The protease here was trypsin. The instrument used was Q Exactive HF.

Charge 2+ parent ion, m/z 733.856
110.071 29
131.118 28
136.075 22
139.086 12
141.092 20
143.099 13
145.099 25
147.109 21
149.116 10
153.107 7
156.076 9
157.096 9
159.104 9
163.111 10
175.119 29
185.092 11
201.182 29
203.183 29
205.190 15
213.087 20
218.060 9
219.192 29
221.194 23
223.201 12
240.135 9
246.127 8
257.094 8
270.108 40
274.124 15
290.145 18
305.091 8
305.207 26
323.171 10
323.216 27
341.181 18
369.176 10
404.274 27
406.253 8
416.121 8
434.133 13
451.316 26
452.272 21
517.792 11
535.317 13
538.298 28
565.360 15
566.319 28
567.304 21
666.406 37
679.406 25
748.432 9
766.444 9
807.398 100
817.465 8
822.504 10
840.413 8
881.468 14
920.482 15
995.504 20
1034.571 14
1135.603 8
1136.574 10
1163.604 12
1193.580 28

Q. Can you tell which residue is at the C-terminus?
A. Arginine (R)

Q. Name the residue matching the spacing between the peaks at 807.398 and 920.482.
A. The residue mass of leucine or isoleucine (L/I) is 113.084, which matches the gap of 113.084.

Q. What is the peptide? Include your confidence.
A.
  LC(+57.02)GSEIPGDIYSR [99%]

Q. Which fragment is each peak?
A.
- 175.119: y1
- 538.298: y4
- 807.398: y7
- 920.482: y8
- 1193.580: y11
- 274.124: b2
- 246.127: a2
- 270.108: int. PGD
- 305.091: int. C(+57.02)GS
- 434.133: int. C(+57.02)GSE
- 136.075: Imm-Y

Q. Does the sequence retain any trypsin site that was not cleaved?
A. Count: 0.

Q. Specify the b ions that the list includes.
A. b2.

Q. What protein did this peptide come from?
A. Putative cubilin-like (C7M84_017099, A0A3R7PZX7), residues 230 to 242.